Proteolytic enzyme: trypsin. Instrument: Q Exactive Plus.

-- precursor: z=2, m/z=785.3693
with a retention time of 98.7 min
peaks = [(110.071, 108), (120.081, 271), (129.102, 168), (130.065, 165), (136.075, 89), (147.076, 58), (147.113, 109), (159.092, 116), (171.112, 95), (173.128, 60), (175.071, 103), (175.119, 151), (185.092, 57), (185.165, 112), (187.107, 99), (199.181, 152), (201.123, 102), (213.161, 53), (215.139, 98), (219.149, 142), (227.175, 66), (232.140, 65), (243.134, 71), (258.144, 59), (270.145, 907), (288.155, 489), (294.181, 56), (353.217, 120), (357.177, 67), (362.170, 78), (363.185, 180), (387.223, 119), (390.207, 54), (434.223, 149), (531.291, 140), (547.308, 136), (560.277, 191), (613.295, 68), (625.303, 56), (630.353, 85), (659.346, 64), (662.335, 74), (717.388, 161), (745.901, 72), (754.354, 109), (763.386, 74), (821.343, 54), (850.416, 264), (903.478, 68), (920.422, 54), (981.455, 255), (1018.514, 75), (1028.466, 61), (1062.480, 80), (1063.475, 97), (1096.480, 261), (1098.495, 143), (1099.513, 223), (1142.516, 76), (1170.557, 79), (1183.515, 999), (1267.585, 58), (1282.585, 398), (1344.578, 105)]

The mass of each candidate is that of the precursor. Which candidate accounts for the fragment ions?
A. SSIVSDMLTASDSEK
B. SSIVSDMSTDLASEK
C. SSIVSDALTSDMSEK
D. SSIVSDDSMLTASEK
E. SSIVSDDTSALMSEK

B, that is, SSIVSDMSTDLASEK. Matched b and y ions by option: 10 for A, 14 for B, 9 for C, 11 for D and 9 for E.

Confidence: 99%
Matched peaks:
| m/z | ion |
|---|---|
| 129.10 | y1-H2O |
| 147.08 | a2 |
| 147.11 | y1 |
| 173.13 | internal SI-CO |
| 175.07 | b2 |
| 185.17 | internal IV-CO |
| 187.11 | internal VS |
| 201.12 | internal SI |
| 213.16 | internal IV |
| 258.14 | y2-H2O |
| 270.15 | b3-H2O |
| 288.16 | b3 |
| 363.19 | y3 |
| 387.22 | b4 |
| 434.22 | y4 |
| 547.31 | y5 |
| 662.34 | y6 |
| 763.39 | y7 |
| 850.42 | y8 |
| 981.46 | y9 |
| 1096.48 | y10 |
| 1183.52 | y11 |
| 1282.59 | y12 |